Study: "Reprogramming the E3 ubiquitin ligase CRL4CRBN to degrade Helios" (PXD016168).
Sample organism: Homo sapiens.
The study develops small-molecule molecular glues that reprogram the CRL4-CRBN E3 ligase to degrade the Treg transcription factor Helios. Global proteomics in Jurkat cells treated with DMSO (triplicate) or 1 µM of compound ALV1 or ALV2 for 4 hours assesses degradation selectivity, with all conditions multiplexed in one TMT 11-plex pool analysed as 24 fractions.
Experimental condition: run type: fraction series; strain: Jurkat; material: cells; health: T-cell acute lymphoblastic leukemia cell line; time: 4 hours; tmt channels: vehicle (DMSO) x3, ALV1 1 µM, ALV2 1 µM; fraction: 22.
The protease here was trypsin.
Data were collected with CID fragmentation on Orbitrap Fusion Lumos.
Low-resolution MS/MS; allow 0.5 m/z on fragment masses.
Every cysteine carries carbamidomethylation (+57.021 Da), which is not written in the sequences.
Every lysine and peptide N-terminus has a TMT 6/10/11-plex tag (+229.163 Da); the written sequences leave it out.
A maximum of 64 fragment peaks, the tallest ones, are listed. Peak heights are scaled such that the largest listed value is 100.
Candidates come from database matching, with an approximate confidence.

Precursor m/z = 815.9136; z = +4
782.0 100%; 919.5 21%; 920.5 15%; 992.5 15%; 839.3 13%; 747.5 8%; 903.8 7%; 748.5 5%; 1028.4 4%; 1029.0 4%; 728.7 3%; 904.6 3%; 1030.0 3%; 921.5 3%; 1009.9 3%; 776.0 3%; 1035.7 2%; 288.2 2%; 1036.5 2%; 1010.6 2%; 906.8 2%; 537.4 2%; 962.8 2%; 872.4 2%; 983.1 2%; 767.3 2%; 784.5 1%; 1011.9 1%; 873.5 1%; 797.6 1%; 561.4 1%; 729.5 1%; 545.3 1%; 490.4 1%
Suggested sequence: FLAADGDPARPDGSWTFAQRPTEQELR
Confidence: 90%
Alternatives: none close
Molecular formula: C141[13C]4H219N40[15N]O45 | Mass error: +1.2 ppm | Intensity explained: 26% | Backbone bonds with an ion: 8 of 26 | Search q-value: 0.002 | Protein: Activator of basal transcription 1 (ABT1, Q9ULW3) | Protein's organism: Homo sapiens | Order not shown by the fragments: F1-L2, A4-D5, G6-D7, P8-D12, G13-R20, P21-E23, Q24-E25, L26-R27
Explained peaks: y2 288.2, b2 490.4, y4 545.3, b3 561.4, b12++ 728.7, b5 747.5, b5 iso1 748.5, y7 872.4, b7 919.5, b7 iso1 920.5, y8-H2O 1010.6